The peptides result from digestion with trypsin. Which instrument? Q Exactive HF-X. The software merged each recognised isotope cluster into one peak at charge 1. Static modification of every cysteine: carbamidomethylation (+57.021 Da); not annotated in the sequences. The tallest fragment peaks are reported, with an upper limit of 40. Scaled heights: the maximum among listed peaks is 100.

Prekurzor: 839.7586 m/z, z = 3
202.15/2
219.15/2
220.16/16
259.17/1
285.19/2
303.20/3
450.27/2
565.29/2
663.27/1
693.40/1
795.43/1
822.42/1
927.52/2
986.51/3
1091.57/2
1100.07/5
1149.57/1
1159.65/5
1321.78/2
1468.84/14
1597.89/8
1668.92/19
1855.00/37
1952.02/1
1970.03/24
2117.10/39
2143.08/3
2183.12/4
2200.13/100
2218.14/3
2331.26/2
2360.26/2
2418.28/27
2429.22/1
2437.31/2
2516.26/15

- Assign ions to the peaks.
  202.15 is b2-H2O, 220.16 is b2, 303.20 is b3-H3PO4, 450.27 is b4-H3PO4, 565.29 is b5-H3PO4, 663.27 is b5, 693.40 is y6, 822.42 is b7-H3PO4, 1149.57 is y18++, 1159.65 is y10, 1321.78 is y11, 1468.84 is y12, 1597.89 is y13, 1668.92 is y14, 1855.00 is y15, 1952.02 is y16-H2O, 1970.03 is y16, 2117.10 is y17, 2200.13 is y18-H3PO4

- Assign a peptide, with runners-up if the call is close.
    SK(+4)T(ph)FDWAEFR(+6)PIQQALAQER(+6): 90%
  S(ph)K(+4)TFDWAEFR(+6)PIQQALAQER(+6): 5%
Too few site-determining ions to place the modification firmly.

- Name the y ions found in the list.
  y6, y10, y11, y12, y13, y14, y15, y16, y17 and y18.

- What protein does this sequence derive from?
  Myosin phosphatase Rho-interacting protein (MPRIP, Q6WCQ1), residues 540 to 559.